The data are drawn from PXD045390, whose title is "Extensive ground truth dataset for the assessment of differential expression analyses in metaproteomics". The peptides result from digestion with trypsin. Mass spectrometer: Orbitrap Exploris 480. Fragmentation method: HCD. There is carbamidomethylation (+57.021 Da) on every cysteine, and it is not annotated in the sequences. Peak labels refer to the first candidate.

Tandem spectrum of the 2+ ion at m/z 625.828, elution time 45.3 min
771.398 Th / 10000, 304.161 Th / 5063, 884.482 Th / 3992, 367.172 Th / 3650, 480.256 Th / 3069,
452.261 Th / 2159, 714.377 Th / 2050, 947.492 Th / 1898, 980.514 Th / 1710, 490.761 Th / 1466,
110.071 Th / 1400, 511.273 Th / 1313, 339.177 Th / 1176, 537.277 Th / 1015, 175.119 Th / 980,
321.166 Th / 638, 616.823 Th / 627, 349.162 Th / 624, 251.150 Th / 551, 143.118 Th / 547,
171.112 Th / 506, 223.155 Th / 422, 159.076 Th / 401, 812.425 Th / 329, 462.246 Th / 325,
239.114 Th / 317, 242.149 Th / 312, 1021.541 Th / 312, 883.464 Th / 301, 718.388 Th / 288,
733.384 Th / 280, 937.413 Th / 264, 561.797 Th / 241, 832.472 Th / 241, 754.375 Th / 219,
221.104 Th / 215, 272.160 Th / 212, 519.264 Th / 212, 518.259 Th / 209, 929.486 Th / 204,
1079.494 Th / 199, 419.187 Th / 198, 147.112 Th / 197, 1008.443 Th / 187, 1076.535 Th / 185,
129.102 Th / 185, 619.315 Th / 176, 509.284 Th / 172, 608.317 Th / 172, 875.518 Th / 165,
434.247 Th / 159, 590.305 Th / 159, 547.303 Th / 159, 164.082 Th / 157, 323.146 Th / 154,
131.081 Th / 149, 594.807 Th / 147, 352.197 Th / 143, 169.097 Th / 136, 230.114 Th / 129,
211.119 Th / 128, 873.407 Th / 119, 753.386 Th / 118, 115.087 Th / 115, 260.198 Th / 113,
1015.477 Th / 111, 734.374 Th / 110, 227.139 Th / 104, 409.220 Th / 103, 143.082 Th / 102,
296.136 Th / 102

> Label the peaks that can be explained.
175.119 -> y1, 304.161 -> y2, 419.187 -> y3, 518.259 -> y4, 714.377 -> y6, 771.398 -> y7, 884.482 -> y8, 1021.541 -> y9, 511.273 -> y9++, 561.797 -> y10++, 590.305 -> y11++, 230.114 -> b3, 367.172 -> b4, 480.256 -> b5, 537.277 -> b6, 832.472 -> b9, 947.492 -> b10, 1076.535 -> b11, 753.386 -> y7-H2O, 754.375 -> y7-NH3, 349.162 -> b4-H2O, 462.246 -> b5-H2O, 519.264 -> b6-H2O, 929.486 -> b10-H2O, 339.177 -> a4, 452.261 -> a5, 509.284 -> a6, 616.823 -> precursor-H2O++, 131.081 -> GT-CO internal, 159.076 -> GT internal, 211.119 -> TH-CO internal, 221.104 -> TH-H2O internal, 223.155 -> HI-CO internal, 239.114 -> TH internal, 251.150 -> HI internal, 296.136 -> GTH internal, 352.197 -> THI internal, 409.220 -> GTHI internal, 110.071 -> Imm-H

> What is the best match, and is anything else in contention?
AGTHIGPVVDER
Reliability: 0.99
Another precursor seems to contribute: AVAAGM(ox)NPM(ox)DLK/2 at m/z 625.30, with 147.112 -> y1, 171.112 -> b2, 242.149 -> b3, 260.198 -> y2, 619.315 -> y5, 937.413 -> y8, 1008.443 -> y9